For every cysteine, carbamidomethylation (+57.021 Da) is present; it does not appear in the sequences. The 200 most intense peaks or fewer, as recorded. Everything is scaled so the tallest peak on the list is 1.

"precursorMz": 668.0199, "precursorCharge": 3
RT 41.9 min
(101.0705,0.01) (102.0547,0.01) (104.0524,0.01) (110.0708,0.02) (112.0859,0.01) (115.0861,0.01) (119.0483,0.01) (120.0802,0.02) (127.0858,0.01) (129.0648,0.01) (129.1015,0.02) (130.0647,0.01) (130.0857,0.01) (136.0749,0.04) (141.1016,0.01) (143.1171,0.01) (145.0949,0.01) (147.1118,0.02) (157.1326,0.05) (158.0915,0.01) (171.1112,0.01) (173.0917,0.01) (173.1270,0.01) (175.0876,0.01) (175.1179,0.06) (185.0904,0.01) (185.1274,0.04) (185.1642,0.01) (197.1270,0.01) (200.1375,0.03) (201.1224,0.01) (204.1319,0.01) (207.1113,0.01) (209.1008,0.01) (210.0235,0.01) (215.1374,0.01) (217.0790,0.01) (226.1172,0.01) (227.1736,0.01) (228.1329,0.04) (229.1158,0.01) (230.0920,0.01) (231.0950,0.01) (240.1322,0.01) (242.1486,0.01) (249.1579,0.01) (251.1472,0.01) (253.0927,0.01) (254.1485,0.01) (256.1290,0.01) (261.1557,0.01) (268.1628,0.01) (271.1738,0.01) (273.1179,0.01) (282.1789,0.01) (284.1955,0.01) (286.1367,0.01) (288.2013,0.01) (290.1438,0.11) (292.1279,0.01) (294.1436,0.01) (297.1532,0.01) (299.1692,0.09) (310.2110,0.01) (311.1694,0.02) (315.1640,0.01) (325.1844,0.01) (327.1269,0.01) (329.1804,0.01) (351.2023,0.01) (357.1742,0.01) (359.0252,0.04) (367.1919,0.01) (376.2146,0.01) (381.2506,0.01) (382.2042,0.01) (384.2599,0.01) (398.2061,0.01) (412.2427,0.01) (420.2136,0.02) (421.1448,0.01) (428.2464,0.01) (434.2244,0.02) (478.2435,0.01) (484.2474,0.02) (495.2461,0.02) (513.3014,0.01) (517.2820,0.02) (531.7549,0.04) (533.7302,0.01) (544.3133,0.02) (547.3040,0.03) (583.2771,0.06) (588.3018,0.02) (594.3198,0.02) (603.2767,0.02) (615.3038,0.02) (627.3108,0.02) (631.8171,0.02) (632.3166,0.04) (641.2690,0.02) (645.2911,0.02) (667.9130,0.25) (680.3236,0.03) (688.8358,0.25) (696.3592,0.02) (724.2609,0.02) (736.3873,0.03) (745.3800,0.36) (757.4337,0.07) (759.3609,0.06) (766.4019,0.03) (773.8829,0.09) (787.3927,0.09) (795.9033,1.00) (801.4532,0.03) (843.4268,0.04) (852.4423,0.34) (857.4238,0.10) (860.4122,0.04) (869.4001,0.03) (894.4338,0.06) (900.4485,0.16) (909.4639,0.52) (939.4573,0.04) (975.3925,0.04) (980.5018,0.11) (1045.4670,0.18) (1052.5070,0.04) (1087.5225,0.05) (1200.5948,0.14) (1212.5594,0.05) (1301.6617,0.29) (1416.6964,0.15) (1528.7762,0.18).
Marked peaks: 175.1179 (y1+), 290.1438 (y2+), 531.7549 (y9++), 588.3018 (y10++), 631.8171 (y11++), 688.8358 (y12++), 745.3800 (y13++), 795.9033 (y14++), 852.4423 (y15++), 909.4639 (y16++), 185.1274 (b2+), 299.1692 (b3+), 513.3014 (b5+), 158.0915 (y1-NH3+), 273.1179 (y2-NH3+), 645.2911 (y5-NH3+), 680.3236 (y12-NH3++), 787.3927 (y14-NH3++), 157.1326 (a2+), 271.1738 (a3+), 143.1171 (int(IG-CO)), 171.1112 (int(IG)), 173.1270 (int(SI-CO)), 197.1270 (int(IT-H2O)), 200.1375 (int(LN-CO)), 201.1224 (int(SI)), 215.1374 (int(IT)), 228.1329 (int(LN)), 231.0950 (int(TE)), 297.1532 (int(LNS-H2O)), 311.1694 (int(NIT-H2O)), 315.1640 (int(LNS)), 329.1804 (int(NIT)), 428.2464 (int(LNSI)), 102.0547 (Imm-E), 112.0859 (Imm-R-NH3)
Candidate: ALNITLNSIGTELTRDDR, probability 0.99
Theoretical neutral mass: 2001.0491 Da; Precursor mass error: -5.6 ppm; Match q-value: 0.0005; Protein: V-type proton ATPase subunit (PPAR00522_LOCUS22465, A0A7S0VQI3); Position in protein: 227-244; Order taken from the database: A1-L2, G10-D16

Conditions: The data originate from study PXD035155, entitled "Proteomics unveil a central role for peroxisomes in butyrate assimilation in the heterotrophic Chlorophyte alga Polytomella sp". The origin of the sample is Polytomella sp. SAG 198.80. Experimental condition: strain: SAG 198.80; material: cells; medium: HAP medium with acetate (1 gC/L); time: exponential growth phase. Protease for the digest: trypsin. Note that the instrument was Q Exactive HF.